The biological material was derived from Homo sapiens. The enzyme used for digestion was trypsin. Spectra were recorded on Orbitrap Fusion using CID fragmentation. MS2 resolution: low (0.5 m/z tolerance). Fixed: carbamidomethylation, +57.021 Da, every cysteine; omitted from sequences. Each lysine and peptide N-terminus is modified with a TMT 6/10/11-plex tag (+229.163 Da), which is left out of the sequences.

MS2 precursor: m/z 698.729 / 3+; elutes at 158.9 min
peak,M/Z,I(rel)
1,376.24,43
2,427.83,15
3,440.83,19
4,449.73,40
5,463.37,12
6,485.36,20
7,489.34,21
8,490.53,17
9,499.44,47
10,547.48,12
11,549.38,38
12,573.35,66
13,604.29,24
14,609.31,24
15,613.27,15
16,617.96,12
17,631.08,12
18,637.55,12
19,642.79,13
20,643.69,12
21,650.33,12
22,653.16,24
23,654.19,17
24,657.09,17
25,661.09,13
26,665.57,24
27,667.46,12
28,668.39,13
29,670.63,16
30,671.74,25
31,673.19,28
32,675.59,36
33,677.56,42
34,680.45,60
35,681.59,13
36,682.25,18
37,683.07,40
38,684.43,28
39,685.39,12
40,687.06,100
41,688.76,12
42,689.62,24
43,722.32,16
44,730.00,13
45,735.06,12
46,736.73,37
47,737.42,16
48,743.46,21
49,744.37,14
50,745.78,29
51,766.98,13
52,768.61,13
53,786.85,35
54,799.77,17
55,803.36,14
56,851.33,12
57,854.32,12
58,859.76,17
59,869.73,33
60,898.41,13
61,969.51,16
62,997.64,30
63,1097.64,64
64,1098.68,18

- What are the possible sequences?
  RNSPLTVPMFLSLFSR
Certainty: near certain, 99%

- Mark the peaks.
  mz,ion
687.06,b10^2
1097.64,y9
499.44,b7^2
449.73,b6^2
549.38,y9^2
786.85,b12^2
997.64,b7
684.43,b4
609.31,y5
743.46,b11^2
1098.68,y9+i
722.32,y6
685.39,b4+i